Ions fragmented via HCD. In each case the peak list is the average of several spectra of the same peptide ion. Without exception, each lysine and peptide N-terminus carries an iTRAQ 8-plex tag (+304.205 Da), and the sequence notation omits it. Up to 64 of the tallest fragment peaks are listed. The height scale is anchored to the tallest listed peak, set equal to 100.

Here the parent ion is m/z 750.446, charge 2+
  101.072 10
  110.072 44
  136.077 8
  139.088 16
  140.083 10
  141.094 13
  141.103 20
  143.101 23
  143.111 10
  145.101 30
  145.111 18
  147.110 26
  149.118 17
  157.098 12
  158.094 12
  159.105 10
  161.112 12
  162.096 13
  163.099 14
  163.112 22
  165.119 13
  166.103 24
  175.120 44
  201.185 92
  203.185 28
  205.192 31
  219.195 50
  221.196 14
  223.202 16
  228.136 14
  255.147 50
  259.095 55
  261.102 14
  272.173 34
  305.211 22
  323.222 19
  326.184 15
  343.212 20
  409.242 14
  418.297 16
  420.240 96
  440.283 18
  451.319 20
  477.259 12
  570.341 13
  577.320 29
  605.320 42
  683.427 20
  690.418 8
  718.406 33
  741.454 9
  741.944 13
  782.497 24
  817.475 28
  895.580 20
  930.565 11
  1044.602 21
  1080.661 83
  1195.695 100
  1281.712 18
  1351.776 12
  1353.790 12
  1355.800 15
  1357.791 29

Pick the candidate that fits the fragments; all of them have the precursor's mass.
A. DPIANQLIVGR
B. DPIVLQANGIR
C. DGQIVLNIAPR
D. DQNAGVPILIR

C; DGQIVLNIAPR. How many b and y ions does each candidate match? 4 for A, 3 for B, 15 for C and 3 for D.

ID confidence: 0.99
Fragment ions: 101.072 immonium Q, 158.094 y1-NH3, 175.120 y1, 255.147 y2-NH3, 272.173 y2, 305.211 cleaved tag, 326.184 y3-NH3, 343.212 y3, 420.240 b1, 440.283 IVLN internal, 477.259 b2, 570.341 y5, 577.320 a3, 605.320 b3, 683.427 y6, 690.418 a4, 718.406 b4, 741.454 precursor-H2O^2, 741.944 precursor-NH3^2, 782.497 y7, 817.475 b5, 895.580 y8, 930.565 b6, 1044.602 b7, 1080.661 y10